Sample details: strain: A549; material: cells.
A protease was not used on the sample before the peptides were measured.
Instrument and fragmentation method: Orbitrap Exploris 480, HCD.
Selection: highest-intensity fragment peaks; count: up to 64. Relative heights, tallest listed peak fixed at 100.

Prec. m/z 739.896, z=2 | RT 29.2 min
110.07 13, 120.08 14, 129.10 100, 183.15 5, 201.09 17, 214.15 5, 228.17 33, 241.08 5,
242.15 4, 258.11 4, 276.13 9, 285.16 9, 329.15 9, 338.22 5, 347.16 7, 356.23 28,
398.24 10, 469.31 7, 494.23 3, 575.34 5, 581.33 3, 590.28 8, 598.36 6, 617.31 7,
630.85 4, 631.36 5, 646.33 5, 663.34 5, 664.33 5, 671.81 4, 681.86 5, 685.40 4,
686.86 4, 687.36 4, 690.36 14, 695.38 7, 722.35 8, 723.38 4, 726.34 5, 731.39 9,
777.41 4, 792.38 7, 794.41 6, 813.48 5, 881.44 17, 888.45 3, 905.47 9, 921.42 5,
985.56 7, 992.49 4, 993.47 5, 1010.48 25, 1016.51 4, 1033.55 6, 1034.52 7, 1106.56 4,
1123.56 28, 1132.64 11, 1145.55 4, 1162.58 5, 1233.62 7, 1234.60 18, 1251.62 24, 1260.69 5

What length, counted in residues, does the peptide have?
A total of 13 residues.

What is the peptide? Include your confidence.
- VKQIESKTAFQEA - 99%

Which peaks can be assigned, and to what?
m/z 347.16: y3
m/z 494.23: y4
m/z 794.41: y7
m/z 881.44: y8
m/z 1010.48: y9
m/z 1123.56: y10
m/z 1251.62: y11
m/z 690.36: y12++
m/z 228.17: b2
m/z 356.23: b3
m/z 469.31: b4
m/z 598.36: b5
m/z 813.48: b7
m/z 985.56: b9
m/z 1132.64: b10
m/z 1260.69: b11
m/z 630.85: b11++
m/z 695.38: b12++
m/z 201.09: y2-H2O
m/z 329.15: y3-H2O
m/z 1233.62: y11-H2O
m/z 1234.60: y11-NH3
m/z 617.31: y11-H2O++
m/z 338.22: b3-H2O
m/z 581.33: b5-NH3
m/z 398.24: b7-H2O++
m/z 686.86: b12-NH3++
m/z 731.39: precursor-NH3++
m/z 214.15: int(QI-CO)
m/z 242.15: int(QI)
m/z 258.11: int(QE)
m/z 276.13: int(FQ)
m/z 120.08: immonium F
m/z 687.36: b12-NH3++ iso1

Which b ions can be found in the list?
b2, b3, b4, b5, b7, b9, b10, b11 and b12.

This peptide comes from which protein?
Thioredoxin (TXN, P10599, Homo sapiens), residues 2 to 14.

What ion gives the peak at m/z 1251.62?
The peak at m/z 1251.62 comes from y11, that is, the last 11 residues (QIESKTAFQEA), charge 1+.